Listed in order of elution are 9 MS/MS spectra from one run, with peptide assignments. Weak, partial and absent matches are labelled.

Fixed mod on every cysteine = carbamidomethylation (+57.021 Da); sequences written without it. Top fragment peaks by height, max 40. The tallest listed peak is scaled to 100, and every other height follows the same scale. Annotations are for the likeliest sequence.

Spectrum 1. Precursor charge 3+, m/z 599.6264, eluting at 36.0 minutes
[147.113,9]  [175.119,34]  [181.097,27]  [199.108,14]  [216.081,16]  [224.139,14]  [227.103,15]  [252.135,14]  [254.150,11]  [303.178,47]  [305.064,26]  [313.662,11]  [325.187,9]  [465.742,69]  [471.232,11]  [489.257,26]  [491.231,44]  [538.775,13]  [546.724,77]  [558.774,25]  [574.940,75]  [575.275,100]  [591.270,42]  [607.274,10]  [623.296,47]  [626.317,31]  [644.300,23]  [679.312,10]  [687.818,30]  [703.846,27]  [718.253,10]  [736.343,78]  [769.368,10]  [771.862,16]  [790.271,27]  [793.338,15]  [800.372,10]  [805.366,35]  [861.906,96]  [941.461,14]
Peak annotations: no assignments
Sequences that fit: unassigned
Neutral mass: 1795.857 Da

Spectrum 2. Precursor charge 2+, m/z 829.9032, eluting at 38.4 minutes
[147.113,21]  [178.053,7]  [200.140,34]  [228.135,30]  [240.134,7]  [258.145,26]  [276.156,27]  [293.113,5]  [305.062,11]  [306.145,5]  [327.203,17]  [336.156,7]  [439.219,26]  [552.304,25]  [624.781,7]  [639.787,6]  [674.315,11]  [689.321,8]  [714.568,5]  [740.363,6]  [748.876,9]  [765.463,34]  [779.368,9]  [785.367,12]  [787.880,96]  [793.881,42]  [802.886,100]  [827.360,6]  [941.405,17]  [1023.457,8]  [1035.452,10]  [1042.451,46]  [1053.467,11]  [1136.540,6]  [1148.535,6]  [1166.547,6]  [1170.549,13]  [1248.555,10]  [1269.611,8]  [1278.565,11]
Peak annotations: no assignments
Sequences that fit: unassigned
Neutral mass: 1657.792 Da

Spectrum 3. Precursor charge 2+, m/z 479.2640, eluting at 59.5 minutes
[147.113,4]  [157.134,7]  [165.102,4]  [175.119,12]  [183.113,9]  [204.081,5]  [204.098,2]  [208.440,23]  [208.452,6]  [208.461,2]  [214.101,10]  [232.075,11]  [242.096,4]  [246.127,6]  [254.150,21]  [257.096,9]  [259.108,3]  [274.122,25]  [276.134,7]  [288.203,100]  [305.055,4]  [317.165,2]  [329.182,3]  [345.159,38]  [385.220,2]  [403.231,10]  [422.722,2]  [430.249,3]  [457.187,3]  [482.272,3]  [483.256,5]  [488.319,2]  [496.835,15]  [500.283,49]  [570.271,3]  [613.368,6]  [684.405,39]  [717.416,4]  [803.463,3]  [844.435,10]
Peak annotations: no assignments
Sequences that fit: unassigned
Neutral mass: 956.513 Da

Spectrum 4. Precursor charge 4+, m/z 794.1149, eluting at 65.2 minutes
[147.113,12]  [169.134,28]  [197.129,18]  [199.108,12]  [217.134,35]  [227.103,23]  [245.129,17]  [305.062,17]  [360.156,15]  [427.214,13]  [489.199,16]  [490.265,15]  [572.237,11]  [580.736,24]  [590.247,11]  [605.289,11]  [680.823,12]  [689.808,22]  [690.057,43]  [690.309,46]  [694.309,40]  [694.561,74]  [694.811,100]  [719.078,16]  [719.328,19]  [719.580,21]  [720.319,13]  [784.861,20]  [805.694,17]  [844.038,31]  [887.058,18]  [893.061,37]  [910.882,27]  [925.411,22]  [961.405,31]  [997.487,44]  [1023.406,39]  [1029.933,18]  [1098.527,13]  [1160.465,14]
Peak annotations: no assignments
Sequences that fit: no confident match
Neutral mass: 3172.430 Da

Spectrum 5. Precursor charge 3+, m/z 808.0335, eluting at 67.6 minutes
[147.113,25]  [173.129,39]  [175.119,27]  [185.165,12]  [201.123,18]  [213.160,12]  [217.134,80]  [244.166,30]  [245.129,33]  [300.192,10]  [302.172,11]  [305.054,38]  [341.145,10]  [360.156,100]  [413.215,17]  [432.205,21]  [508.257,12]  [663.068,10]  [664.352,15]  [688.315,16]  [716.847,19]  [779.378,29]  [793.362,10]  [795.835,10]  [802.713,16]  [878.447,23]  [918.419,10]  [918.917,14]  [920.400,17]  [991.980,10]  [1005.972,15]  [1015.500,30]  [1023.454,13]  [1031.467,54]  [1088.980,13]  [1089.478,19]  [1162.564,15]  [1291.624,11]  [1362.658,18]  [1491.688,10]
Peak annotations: no assignments
Sequences that fit: unknown
Neutral mass: 2421.079 Da

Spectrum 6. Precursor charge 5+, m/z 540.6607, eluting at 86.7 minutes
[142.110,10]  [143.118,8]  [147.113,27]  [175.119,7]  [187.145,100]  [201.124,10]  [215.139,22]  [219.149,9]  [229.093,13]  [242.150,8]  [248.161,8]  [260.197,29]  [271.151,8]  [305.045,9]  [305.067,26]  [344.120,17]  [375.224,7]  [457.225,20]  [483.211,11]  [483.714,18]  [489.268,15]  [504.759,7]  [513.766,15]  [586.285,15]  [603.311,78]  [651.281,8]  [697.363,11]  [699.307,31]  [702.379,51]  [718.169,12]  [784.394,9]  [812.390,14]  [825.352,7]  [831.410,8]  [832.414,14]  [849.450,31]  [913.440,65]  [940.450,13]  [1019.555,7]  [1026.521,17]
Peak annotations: no assignments
Sequences that fit: not identified
Neutral mass: 2698.267 Da

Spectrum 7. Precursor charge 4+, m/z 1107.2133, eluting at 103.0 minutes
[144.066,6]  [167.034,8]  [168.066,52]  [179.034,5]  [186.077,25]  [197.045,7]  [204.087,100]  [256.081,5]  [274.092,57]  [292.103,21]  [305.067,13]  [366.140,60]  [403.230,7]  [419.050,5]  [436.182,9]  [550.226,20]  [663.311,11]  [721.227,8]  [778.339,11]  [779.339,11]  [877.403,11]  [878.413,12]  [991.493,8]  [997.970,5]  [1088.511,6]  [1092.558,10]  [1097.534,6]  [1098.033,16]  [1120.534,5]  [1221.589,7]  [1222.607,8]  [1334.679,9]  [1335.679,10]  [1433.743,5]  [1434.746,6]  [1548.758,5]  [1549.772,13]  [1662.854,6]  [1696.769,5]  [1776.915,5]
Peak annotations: no assignments
Sequences that fit: unidentified
Neutral mass: 4424.824 Da

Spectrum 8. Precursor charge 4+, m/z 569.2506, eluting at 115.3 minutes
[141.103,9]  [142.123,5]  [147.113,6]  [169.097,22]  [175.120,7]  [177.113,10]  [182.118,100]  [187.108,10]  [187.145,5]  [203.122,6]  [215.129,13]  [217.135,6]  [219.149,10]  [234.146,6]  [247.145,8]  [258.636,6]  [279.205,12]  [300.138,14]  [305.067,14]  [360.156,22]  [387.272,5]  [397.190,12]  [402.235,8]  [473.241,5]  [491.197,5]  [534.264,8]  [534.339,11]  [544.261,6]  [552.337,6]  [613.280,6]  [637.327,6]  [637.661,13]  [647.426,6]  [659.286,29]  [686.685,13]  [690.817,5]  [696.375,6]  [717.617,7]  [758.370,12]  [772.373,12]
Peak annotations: no assignments
Sequences that fit: unidentified
Neutral mass: 2272.973 Da

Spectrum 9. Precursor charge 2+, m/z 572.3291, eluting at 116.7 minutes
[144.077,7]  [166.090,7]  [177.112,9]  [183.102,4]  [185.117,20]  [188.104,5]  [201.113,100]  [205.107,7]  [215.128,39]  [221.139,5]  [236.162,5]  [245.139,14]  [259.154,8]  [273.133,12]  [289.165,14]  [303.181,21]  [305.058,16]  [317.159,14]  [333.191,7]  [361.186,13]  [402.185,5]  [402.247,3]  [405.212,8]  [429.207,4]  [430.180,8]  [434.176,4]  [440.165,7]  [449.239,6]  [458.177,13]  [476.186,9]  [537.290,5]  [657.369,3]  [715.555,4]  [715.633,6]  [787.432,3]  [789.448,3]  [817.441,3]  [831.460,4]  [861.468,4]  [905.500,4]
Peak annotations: no assignments
Sequences that fit: unassigned
Neutral mass: 1142.644 Da

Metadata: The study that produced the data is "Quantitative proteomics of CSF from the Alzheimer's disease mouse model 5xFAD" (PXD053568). The sample was sourced from Mus musculus. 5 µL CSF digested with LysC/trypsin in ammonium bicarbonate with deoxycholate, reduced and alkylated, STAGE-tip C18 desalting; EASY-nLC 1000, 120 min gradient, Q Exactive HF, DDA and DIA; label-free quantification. The sample: material: cerebrospinal fluid. The proteins had been digested by trypsin. The measurements used Q Exactive HF as the mass spectrometer and HCD for fragmentation.